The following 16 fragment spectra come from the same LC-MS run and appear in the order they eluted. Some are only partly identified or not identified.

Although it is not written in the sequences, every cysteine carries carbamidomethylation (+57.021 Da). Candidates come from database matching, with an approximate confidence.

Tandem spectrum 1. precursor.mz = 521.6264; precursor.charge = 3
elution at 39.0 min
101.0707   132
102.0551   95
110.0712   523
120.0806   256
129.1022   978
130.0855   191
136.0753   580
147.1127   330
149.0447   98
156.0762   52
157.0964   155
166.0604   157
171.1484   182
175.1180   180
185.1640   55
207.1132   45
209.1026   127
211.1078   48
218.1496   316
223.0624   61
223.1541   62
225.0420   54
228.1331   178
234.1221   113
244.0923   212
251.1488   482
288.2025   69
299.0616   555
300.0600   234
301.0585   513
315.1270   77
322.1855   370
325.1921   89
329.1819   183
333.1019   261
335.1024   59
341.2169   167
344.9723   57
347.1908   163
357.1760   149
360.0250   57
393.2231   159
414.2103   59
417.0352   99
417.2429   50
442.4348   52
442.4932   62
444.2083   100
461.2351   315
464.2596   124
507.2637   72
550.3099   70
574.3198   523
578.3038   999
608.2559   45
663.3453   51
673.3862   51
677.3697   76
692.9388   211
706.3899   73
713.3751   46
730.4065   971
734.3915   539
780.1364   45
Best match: IHAAAGGVGVGVINEAK - 0.99
Error: -0.2 ppm
Fragment ions: 102.0551 (imm(E)), 110.0712 (imm(H)), 129.1022 (y1-H2O), 130.0855 (y1-NH3), 147.1127 (y1), 157.0964 (int. GV), 209.1026 (int. HA), 218.1496 (y2), 223.1541 (a2), 228.1331 (int. IN), 244.0923 (int. NE), 251.1488 (b2), 315.1270 (int. NEA), 322.1855 (b3), 329.1819 (y3-H2O), 347.1908 (y3), 357.1760 (int. INE), 393.2231 (b4), 444.2083 (y4-NH3), 461.2351 (y4), 464.2596 (b5), 550.3099 (y12++), 574.3198 (y5), 578.3038 (b7), 673.3862 (y6), 677.3697 (b8), 713.3751 (y7-NH3), 730.4065 (y7), 734.3915 (b9)

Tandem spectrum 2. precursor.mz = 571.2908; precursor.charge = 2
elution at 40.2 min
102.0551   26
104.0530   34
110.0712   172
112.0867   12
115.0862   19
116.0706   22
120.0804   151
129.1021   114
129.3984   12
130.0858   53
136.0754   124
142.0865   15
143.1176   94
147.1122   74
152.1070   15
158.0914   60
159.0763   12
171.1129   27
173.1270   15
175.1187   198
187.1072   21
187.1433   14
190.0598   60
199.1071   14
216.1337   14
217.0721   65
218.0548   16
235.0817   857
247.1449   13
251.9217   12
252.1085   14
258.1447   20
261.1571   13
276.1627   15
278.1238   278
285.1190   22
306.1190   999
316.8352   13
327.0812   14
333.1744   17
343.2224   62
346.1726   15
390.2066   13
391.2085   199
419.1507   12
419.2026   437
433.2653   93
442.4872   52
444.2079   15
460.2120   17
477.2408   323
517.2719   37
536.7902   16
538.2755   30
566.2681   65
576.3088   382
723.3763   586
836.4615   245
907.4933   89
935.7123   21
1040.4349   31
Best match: HN(-nh3)ALFVGGSTR - 0.75
Fragment ions: 110.0712 (imm(H)), 112.0867 (imm(R-NH3)), 120.0804 (imm(F)), 158.0914 (y1-NH3), 175.1187 (y1), 217.0721 (b2-H2O), 218.0548 (b2-NH3), 235.0817 (b2), 247.1449 (int. FV), 261.1571 (int. LF), 276.1627 (y2), 278.1238 (a3), 306.1190 (b3), 333.1744 (b6++), 346.1726 (y3-NH3), 391.2085 (a4), 419.2026 (b4), 460.2120 (y5-NH3), 477.2408 (y5), 538.2755 (a5), 566.2681 (b5), 576.3088 (y6), 723.3763 (y7), 836.4615 (y8), 907.4933 (y9)

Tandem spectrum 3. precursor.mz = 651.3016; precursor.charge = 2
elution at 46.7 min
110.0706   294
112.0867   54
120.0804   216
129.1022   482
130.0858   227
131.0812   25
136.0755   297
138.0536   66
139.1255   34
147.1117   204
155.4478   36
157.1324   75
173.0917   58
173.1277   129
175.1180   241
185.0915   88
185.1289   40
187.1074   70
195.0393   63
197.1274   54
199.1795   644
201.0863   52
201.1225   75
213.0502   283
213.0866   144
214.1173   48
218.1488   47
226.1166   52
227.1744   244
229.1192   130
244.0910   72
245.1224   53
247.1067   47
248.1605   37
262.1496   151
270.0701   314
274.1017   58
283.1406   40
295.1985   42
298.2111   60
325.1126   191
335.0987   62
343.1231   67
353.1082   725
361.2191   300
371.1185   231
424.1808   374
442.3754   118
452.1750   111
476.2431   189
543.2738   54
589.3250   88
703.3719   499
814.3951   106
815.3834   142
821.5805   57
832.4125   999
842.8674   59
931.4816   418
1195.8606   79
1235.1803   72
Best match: DN(-nh3)GTVENIDVSR - 0.75
Fragment ions: 112.0867 (imm(R-NH3)), 173.1277 (int. TV-CO), 175.1180 (y1), 187.1074 (int. VS), 195.0393 (b2-H2O), 201.1225 (int. TV), 213.0502 (b2), 229.1192 (int. VE), 244.0910 (int. EN), 245.1224 (y2-NH3), 262.1496 (y2), 270.0701 (b3), 343.1231 (a4), 353.1082 (b4-H2O), 361.2191 (y3), 371.1185 (b4), 452.1750 (b5-H2O), 476.2431 (y4), 589.3250 (y5), 703.3719 (y6), 814.3951 (y7-H2O), 815.3834 (y7-NH3), 832.4125 (y7), 931.4816 (y8)

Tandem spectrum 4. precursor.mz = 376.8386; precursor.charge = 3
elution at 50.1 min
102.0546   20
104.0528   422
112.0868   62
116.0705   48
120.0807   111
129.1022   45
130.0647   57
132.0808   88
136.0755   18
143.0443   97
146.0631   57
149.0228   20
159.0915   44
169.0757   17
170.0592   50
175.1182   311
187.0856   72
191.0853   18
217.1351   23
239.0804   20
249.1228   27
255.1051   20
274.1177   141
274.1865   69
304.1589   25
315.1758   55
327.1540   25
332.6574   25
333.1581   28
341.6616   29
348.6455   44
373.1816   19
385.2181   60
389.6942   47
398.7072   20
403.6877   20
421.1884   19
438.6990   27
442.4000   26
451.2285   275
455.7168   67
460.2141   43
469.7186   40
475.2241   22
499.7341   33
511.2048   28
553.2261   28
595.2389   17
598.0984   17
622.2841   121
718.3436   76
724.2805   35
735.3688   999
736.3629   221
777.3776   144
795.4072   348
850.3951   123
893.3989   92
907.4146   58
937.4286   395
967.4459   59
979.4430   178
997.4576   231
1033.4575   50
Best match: MSDILQEVR, carrying a calcium ion in place of two protons (+37.947 Da) at an undetermined site - 0.90
Fragment ions: 104.0528 (imm(M)), 112.0868 (imm(R-NH3)), 175.1182 (y1), 191.0853 (a2), 274.1865 (y2), 332.6574 (y5-H2O++), 333.1581 (y8+++), 341.6616 (y5++), 389.6942 (y6-NH3++), 455.7168 (y7++), 795.4072 (y6), 893.3989 (y7-NH3), 979.4430 (y8-H2O), 997.4576 (y8)

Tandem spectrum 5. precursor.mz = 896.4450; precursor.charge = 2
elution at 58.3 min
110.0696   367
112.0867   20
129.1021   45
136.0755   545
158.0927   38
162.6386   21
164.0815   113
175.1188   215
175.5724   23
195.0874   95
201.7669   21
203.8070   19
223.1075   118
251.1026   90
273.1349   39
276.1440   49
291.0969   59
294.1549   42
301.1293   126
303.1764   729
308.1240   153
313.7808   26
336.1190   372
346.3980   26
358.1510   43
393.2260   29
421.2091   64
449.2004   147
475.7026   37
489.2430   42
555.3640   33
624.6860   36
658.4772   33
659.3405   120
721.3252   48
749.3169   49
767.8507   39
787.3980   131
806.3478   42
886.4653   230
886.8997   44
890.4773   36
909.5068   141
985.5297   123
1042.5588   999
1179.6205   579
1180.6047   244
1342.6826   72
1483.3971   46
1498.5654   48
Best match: N(deam)GYLYHGVVQAVADGAR at M+1 - 0.90
Fragment ions: 110.0696 (imm(H)), 112.0867 (imm(R-NH3)), 136.0755 (imm(Y)), 158.0927 (y1-NH3), 175.1188 (y1), 195.0874 (int. HG), 273.1349 (int. YH-CO), 294.1549 (int. HGV), 301.1293 (int. YH), 303.1764 (y3), 308.1240 (a3), 336.1190 (b3), 358.1510 (int. YHG), 393.2260 (int. HGVV), 421.2091 (a4), 449.2004 (b4), 489.2430 (y5), 659.3405 (y7), 721.3252 (a6), 749.3169 (b6), 787.3980 (y8), 806.3478 (b7), 886.4653 (y9), 985.5297 (y10), 1042.5588 (y11), 1179.6205 (y12), 1342.6826 (y13)

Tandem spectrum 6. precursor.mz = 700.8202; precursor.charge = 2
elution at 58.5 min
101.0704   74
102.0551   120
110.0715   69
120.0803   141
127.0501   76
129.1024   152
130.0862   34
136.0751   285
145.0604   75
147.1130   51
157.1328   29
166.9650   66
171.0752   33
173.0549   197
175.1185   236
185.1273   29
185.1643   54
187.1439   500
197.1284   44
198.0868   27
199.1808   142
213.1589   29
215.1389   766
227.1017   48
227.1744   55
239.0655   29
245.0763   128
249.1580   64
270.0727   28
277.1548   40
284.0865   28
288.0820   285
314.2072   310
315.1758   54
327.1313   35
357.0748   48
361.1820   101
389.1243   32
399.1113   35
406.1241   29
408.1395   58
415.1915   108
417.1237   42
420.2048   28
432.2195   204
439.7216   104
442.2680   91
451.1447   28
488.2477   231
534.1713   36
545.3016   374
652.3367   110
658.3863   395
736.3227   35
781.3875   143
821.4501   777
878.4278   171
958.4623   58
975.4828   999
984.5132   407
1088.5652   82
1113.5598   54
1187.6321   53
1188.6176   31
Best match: N(deam)GDEYYIIAGER - 0.98
Error: +0.2 ppm
Fragment ions: 102.0551 (imm(E)), 136.0751 (imm(Y)), 145.0604 (a2), 173.0549 (b2), 175.1185 (y1), 270.0727 (b3-H2O), 288.0820 (b3), 361.1820 (y3), 399.1113 (b4-H2O), 408.1395 (int. DEY), 415.1915 (y4-NH3), 417.1237 (b4), 432.2195 (y4), 545.3016 (y5), 658.3863 (y6), 821.4501 (y7), 984.5132 (y8), 1113.5598 (y9)

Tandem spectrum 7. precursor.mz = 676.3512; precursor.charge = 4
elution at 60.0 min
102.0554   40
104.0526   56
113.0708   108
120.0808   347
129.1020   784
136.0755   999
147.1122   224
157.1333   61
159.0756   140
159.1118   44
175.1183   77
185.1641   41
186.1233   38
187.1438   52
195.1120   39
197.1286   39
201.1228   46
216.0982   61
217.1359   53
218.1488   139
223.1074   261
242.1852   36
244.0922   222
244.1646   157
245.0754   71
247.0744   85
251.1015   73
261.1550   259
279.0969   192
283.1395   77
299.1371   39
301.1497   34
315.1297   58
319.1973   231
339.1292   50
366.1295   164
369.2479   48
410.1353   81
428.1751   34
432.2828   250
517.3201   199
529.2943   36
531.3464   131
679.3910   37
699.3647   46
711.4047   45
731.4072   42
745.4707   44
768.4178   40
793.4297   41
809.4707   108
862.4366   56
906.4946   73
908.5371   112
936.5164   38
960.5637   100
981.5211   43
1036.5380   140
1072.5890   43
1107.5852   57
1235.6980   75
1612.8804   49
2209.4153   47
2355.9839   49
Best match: ASYDMIKDELN(deam)GKFQGGTTLVLTAK at M+1 - 0.80; alternatively ASYDMIKDELNGKFQ(deam)GGTTLVLTAK at M+1 - 0.05
Fragment ions under the best match: 102.0554 (imm(E)), 104.0526 (imm(M)), 120.0808 (imm(F)), 129.1020 (y1-H2O), 136.0755 (imm(Y)), 147.1122 (y1), 159.0756 (b2), 201.1228 (y2-NH3), 216.0982 (int. GGT), 218.1488 (y2), 301.1497 (int. N(deam)GK), 319.1973 (y3), 366.1295 (int. SYD), 410.1353 (int. YDM), 432.2828 (y4), 531.3464 (y5), 745.4707 (y7), 768.4178 (y15++), 960.5637 (y10), 1235.6980 (y12)

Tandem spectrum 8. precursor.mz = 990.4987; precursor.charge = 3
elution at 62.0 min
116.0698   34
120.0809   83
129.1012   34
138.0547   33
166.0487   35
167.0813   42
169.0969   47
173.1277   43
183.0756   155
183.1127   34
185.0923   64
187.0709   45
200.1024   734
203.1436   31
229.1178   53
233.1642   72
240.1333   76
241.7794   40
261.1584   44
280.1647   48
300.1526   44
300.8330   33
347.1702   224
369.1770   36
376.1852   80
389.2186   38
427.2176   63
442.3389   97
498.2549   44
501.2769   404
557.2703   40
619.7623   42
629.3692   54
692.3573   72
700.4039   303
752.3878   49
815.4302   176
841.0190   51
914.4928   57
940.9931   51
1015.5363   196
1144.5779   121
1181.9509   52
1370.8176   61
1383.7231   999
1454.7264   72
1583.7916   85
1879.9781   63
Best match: AQFLDALNDTPSLEAPAAETVN(deam)AKPSAAR - 0.90
Error: -1.2 ppm
Fragment ions: 120.0809 (imm(F)), 167.0813 (int. PS-H2O), 169.0969 (int. AP), 183.0756 (b2-NH3), 185.0923 (int. PS), 187.0709 (int. DA), 200.1024 (b2), 229.1178 (int. LD), 233.1642 (int. FL-CO), 240.1333 (int. APA), 261.1584 (int. FL), 300.1526 (int. LDA), 347.1702 (b3), 369.1770 (int. EAPA), 376.1852 (int. FLD), 389.2186 (int. QFL), 427.2176 (int. PSLE), 498.2549 (int. PSLEA), 501.2769 (y5), 557.2703 (b5-H2O), 629.3692 (y6), 692.3573 (y14++), 700.4039 (y7), 815.4302 (y8), 914.4928 (y9), 940.9931 (y19++), 1015.5363 (y10), 1144.5779 (y11), 1383.7231 (y14), 1454.7264 (y15), 1583.7916 (y16)

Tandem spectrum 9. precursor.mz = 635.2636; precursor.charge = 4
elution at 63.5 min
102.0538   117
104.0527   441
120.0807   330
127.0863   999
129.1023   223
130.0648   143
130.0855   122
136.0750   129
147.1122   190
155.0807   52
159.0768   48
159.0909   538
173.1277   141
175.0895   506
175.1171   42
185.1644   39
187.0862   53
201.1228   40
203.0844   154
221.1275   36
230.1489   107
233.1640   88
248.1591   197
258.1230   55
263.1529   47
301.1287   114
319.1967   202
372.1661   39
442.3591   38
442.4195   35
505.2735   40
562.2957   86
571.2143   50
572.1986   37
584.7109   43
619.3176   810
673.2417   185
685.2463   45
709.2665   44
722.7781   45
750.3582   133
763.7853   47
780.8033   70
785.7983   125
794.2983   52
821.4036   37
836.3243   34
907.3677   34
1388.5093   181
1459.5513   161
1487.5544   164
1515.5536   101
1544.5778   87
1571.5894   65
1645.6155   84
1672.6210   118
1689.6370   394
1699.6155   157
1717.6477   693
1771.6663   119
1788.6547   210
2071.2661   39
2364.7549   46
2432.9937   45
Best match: AMTGTDGSTWNANAATEAMGGWATK plus a calcium ion in place of two protons (+37.947 Da), site not determined - 0.40
Fragment ions: 102.0538 (imm(E)), 104.0527 (imm(M)), 129.1023 (y1-H2O), 130.0855 (y1-NH3), 147.1122 (y1), 159.0768 (int. TG), 159.0909 (imm(W)), 175.0895 (a2), 203.0844 (b2), 230.1489 (y2-H2O), 248.1591 (y2), 258.1230 (int. WA), 301.1287 (int. WN), 319.1967 (y3), 372.1661 (int. WNA), 505.2735 (y4), 562.2957 (y5), 619.3176 (y6), 750.3582 (y7), 821.4036 (y8), 1459.5513 (a15), 1487.5544 (b15), 1689.6370 (a17), 1699.6155 (b17-H2O), 1717.6477 (b17), 1771.6663 (b18-NH3), 1788.6547 (b18)

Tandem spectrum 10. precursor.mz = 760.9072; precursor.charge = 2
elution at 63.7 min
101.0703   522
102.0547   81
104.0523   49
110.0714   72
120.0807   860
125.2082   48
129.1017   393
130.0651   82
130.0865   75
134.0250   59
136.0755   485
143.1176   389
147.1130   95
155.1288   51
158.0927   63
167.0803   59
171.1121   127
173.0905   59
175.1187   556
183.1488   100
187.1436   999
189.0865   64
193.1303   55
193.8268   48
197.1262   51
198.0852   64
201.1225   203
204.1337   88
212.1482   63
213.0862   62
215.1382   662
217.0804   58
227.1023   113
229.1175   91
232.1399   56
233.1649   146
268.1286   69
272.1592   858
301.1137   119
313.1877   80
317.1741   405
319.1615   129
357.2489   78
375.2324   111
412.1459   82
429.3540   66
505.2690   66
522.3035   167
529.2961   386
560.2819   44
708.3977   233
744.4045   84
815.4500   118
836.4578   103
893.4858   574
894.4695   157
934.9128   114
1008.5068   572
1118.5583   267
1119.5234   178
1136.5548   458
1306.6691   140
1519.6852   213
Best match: TLGIQN(deam)GQSVFSLR - 0.98
Error: +0.3 ppm
Fragment ions: 101.0703 (imm(Q)), 120.0807 (imm(F)), 143.1176 (int. LG-CO), 158.0927 (y1-NH3), 171.1121 (int. LG), 175.1187 (y1), 187.1436 (a2), 197.1262 (b2-H2O), 201.1225 (int. SL), 215.1382 (b2), 272.1592 (b3), 301.1137 (int. QN(deam)G), 375.2324 (y3), 505.2690 (y4-NH3), 522.3035 (y4), 560.2819 (y10-NH3++), 708.3977 (y6), 836.4578 (y7), 893.4858 (y8), 1008.5068 (y9), 1118.5583 (y10-H2O), 1119.5234 (y10-NH3), 1136.5548 (y10), 1306.6691 (y12)

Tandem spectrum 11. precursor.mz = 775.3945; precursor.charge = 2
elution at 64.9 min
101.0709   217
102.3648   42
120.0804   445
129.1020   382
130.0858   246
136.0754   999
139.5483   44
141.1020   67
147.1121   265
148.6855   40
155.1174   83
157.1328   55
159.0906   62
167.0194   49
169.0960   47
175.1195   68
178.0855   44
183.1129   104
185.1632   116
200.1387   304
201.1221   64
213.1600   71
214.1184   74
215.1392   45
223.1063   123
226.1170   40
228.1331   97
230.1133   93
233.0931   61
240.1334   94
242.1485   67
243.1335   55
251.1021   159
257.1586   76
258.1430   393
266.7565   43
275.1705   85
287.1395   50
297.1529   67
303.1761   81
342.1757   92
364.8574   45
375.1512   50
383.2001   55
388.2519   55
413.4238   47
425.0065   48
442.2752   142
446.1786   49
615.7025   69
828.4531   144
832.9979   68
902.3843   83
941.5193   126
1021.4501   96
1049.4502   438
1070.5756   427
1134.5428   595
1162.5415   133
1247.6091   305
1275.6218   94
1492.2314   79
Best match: YSTQEISAFILQK, carrying a sodium ion in place of a proton (+21.982 Da) at an undetermined site - 0.90
Fragment ions: 101.0709 (imm(Q)), 120.0804 (imm(F)), 129.1020 (y1-H2O), 130.0858 (y1-NH3), 136.0754 (imm(Y)), 147.1121 (y1), 183.1129 (int. IS-H2O), 201.1221 (int. IS), 223.1063 (a2), 230.1133 (int. TQ), 233.0931 (b2-H2O), 242.1485 (int. LQ), 251.1021 (b2), 257.1586 (y2-H2O), 258.1430 (y2-NH3), 275.1705 (y2), 388.2519 (y3), 902.3843 (b8), 1021.4501 (a9), 1049.4502 (b9), 1070.5756 (y9), 1134.5428 (a10), 1162.5415 (b10), 1275.6218 (b11)

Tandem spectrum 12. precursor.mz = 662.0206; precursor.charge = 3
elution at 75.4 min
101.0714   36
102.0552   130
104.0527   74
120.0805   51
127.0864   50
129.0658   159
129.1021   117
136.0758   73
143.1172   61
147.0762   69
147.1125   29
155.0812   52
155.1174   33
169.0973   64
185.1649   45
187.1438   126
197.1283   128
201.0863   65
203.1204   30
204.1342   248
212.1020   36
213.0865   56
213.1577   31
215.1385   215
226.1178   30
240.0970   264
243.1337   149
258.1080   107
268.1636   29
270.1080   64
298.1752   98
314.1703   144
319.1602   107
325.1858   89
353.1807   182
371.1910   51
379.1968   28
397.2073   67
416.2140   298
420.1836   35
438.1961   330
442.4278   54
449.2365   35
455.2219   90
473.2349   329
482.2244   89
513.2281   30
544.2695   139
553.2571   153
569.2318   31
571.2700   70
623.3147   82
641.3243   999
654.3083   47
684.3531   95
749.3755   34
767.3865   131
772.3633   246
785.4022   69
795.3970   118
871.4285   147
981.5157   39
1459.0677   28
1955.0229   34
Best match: ERLEAATIKISMPAGPN(deam)GK - 0.90
Error: -3.0 ppm
Fragment ions: 102.0552 (a1), 104.0527 (imm(M)), 129.1021 (y1-H2O), 147.1125 (y1), 204.1342 (y2), 226.1178 (int. PAG), 270.1080 (int. GPN(deam)), 314.1703 (int. LEA), 319.1602 (y3), 416.2140 (y4), 438.1961 (int. PAGPN(deam)), 473.2349 (y5), 544.2695 (y6), 641.3243 (y7), 772.3633 (y8)

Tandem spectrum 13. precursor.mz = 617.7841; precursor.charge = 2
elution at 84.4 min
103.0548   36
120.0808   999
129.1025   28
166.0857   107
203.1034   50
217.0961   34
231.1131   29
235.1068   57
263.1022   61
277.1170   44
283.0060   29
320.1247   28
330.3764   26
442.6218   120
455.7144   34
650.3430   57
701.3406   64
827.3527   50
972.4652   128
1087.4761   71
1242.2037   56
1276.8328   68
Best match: FDGVDSLALEF and a sodium ion in place of a proton (+21.982 Da), position not fixed by the fragments - 0.90
Fragment ions: 120.0808 (imm(F)), 166.0857 (y1), 235.1068 (a2), 263.1022 (b2), 320.1247 (b3), 701.3406 (y6), 972.4652 (y9), 1087.4761 (y10)

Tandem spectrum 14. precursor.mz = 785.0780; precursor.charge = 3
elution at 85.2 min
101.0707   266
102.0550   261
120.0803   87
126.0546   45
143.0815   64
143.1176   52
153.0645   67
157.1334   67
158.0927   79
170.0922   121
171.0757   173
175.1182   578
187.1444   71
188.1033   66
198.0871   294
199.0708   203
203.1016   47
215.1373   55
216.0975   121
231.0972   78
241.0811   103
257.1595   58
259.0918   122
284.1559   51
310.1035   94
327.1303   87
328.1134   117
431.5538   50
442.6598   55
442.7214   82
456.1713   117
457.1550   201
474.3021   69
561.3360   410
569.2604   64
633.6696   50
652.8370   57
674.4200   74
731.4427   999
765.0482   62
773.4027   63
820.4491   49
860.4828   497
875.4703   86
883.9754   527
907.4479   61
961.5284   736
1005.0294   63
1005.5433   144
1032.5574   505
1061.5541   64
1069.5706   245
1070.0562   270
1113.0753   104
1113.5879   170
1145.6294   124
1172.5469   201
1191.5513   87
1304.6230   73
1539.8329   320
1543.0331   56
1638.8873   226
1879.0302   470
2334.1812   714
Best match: unassigned

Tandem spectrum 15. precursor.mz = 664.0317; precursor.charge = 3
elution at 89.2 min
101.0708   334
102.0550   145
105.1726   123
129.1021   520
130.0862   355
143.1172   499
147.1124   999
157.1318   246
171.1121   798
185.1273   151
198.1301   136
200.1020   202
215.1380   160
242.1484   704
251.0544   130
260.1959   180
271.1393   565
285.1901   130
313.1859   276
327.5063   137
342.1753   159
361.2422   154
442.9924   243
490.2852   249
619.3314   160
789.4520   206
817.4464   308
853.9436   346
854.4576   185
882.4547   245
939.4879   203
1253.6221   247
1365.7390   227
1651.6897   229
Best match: IGIAAQALGLAEGAIEETIK with a sodium ion in place of a proton (+21.982 Da) (unlocalised) - 0.40
Fragment ions: 101.0708 (imm(Q)), 102.0550 (imm(E)), 129.1021 (y1-H2O), 130.0862 (y1-NH3), 143.1172 (a2), 147.1124 (y1), 157.1318 (int. IA-CO), 171.1121 (b2), 185.1273 (int. IA), 200.1020 (int. AQ), 215.1380 (int. TI), 242.1484 (int. GIA), 260.1959 (y2), 271.1393 (int. AAQ), 313.1859 (int. QAL), 342.1753 (int. AAQA), 361.2422 (y3), 490.2852 (y4), 853.9436 (y17++), 882.4547 (y8)

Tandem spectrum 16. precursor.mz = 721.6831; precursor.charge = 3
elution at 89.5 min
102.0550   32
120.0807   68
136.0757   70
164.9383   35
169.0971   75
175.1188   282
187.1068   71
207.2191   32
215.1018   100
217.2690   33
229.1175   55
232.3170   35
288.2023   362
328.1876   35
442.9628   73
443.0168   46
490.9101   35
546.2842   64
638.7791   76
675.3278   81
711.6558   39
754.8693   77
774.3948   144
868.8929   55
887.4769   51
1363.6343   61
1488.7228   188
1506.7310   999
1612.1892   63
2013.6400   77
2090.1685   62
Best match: VDLVDDPELIELVEEEIR plus a calcium ion in place of two protons (+37.947 Da), site not determined - 0.90
Fragment ions: 102.0550 (imm(E)), 175.1188 (y1), 187.1068 (a2), 215.1018 (b2), 229.1175 (int. DL), 288.2023 (y2), 328.1876 (b3), 546.2842 (y4), 675.3278 (y5), 774.3948 (y6), 868.8929 (y14++), 887.4769 (y7), 1488.7228 (b13), 1506.7310 (y12)

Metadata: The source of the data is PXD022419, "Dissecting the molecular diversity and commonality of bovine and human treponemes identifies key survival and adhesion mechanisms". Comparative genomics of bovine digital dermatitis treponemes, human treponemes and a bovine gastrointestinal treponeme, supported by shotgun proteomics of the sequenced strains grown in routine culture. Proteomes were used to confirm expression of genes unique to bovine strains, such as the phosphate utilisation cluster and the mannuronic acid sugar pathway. Sample details: material: cell pellet. The protease used was trypsin. Mass spectrometer: Q Exactive.